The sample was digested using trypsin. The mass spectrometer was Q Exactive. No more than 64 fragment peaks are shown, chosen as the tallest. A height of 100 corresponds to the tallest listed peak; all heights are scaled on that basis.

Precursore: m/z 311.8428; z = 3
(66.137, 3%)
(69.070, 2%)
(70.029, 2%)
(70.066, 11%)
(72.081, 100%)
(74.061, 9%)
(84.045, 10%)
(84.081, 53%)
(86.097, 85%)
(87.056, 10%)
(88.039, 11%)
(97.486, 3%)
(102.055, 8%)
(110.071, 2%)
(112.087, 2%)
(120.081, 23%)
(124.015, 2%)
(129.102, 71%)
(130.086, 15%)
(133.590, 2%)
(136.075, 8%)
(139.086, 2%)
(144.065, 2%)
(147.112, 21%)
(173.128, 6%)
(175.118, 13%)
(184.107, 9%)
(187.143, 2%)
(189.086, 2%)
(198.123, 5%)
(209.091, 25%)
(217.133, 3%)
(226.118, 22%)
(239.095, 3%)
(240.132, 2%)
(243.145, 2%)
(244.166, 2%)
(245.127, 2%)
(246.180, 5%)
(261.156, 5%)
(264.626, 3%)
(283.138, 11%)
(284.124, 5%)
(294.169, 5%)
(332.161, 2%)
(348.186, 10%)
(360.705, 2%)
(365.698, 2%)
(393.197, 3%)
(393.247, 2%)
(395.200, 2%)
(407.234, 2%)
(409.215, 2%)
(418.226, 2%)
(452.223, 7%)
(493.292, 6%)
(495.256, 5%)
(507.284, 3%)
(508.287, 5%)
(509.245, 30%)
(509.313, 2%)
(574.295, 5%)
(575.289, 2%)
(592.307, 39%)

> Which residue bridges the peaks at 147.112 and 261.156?
A difference of 114.044 is observed; it matches asparagine (N), residue mass 114.043.

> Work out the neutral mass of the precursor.
First m/z − 1.00728, then × 3: 932.507 Da.

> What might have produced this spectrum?
1) VNKPFSNK, probability 0.99

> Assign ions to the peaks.
y1: 147.11
y1++: 74.06
y2: 261.16
y3: 348.19
y4: 495.26
y5: 592.31
y6++: 360.71
y1-H2O: 129.10
y1-NH3: 130.09
y2-H2O: 243.15
y5-H2O: 574.30
y7-NH3++: 409.22
internal-PFS: 332.16
immonium P: 70.07
immonium V: 72.08
immonium K-NH3: 84.08
immonium N: 87.06
immonium F: 120.08

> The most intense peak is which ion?
You are looking at immonium V at m/z 72.081, which corresponds to the immonium ion of valine.

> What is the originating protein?
Mitochondrial inner membrane m-AAA protease component YTA10 (AFG3, P39925), residues 669 to 676.

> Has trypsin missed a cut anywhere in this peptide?
None.

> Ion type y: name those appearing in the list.
y1, y2, y3, y4, y5 and y6.